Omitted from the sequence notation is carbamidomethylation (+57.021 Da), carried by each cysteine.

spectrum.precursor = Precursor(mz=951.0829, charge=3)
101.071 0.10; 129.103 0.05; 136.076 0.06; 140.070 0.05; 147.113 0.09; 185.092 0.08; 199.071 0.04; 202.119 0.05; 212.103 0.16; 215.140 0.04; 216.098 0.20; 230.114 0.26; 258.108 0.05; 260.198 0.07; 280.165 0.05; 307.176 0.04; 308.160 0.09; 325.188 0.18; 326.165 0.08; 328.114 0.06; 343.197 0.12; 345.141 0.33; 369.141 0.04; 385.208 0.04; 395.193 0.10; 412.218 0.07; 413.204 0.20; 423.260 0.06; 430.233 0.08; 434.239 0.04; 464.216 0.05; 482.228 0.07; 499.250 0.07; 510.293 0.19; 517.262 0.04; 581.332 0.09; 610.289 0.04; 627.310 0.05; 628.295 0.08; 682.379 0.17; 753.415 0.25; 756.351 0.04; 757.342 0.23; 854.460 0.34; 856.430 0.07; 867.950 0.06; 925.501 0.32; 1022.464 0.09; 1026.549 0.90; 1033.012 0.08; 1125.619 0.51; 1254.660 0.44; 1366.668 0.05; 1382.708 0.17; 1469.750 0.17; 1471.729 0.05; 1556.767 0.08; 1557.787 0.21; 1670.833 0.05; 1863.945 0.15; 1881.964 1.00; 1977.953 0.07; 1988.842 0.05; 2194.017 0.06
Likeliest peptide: TNEIQNVAM[Oxidation]HDGEM[Oxidation]QVAEEQMWTK (55%); else another sequence or form (45%)
Observed mass: 2850.227 Da
Interpreted peaks: 147.113 (y1); 434.239 (y3); 1022.464 (y8); 216.098 (b2); 345.141 (b3); 129.103 (y1-H2O); 1988.842 (y17-CH4SO); 199.071 (b2-NH3); 328.114 (b3-NH3); 101.071 (immonium Q)

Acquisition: The sample was taken from Trypanosoma brucei. Sample conditions: material: cells; time: bloodstream form. The peptides come from proteins digested with trypsin. What were the spectra measured on? Q Exactive. Peaks come from MaxQuant's processed lists, in which most multiply charged fragments are given as 1+.